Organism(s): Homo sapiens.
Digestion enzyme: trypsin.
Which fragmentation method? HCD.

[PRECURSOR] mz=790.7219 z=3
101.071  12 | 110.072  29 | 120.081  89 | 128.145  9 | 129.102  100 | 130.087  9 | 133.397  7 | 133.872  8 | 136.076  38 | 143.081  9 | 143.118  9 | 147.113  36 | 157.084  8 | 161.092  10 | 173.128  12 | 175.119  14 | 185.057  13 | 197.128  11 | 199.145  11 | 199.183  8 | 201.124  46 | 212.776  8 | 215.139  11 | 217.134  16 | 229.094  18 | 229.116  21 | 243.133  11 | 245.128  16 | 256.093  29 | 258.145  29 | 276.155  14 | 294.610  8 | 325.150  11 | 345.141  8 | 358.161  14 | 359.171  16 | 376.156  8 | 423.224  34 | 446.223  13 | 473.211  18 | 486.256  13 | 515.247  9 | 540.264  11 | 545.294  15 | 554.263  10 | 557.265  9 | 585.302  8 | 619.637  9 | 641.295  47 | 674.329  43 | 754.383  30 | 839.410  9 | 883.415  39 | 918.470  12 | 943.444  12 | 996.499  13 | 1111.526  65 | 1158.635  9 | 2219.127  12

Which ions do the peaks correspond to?
y(1) at 147.113, y(2) at 276.155, y(3) at 423.224, y(4) at 554.263, y(5) at 641.295, y(6) at 754.383, y(7) at 883.415, y(8) at 996.499, y(9) at 1111.526, b(4) at 446.223, b(5) at 545.294, b(6) at 674.329, b(8) at 918.470, y(1)-H2O at 129.102, y(1)-NH3 at 130.087, y(2)-H2O at 258.145, a(2) at 161.092, int IS-CO at 173.128, int IS at 201.124, int IE-CO at 215.139, int PF-CO at 217.134, int NN at 229.094, int EV at 229.116, int IE at 243.133, int PF at 245.128, int EVE at 358.161, int PFN at 359.171, int PFNN at 473.211, int KEVE at 486.256, imm(F) at 120.081

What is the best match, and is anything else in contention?
TSKEVEPFNNIDIEISMFEK
Est. probability: 0.99